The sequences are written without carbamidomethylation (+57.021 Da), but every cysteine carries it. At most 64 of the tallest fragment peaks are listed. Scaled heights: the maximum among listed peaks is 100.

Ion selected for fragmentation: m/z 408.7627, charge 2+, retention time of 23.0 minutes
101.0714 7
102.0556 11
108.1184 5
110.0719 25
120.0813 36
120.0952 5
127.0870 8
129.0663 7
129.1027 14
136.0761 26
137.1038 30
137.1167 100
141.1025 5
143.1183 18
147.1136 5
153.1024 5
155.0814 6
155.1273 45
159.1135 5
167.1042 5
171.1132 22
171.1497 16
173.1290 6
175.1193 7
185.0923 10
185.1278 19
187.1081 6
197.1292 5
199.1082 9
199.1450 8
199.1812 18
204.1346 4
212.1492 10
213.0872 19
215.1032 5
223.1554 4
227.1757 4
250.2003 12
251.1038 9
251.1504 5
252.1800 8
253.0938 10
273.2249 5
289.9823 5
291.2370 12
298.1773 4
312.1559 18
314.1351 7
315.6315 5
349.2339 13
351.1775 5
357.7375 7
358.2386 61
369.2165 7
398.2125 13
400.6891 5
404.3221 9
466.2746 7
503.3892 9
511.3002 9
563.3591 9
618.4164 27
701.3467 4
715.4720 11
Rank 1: TPDVLK(+8)K(+8)
Confidence: very strong, 99%
Formula: C24[13C]12H65N5[15N]4O11 | Theoretical neutral mass: 815.5088 Da | Mass error: +2.6 ppm | Explained intensity: 41% | Source protein: Stress-induced-phosphoprotein 1 (STIP1, P31948) | Location: 332-338 | Neutral mass: 815.511 Da | Residues whose order the peaks leave open: none
Fragment matches: 137.12 (y1-H2O+); 155.13 (y1+); 171.11 (a2+); 199.11 (b2+); 273.22 (y2-H2O+); 291.24 (y2+); 312.16 (internal-PDV); 314.14 (b3+); 349.23 (y6-H2O++); 358.24 (y6++); 404.32 (y3+); 503.39 (y4+); 618.42 (y5+); 715.47 (y6+)

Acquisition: Sample conditions: organism: Homo sapiens; hepatitis C virus; strain: Huh7.5; material: cell lysate streptavidin pull-down; extract: biotinylated proteins, streptavidin enrichment, in-gel trypsin digest. Proteins were cut into peptides with trypsin. Instrument and fragmentation method: Q Exactive, HCD.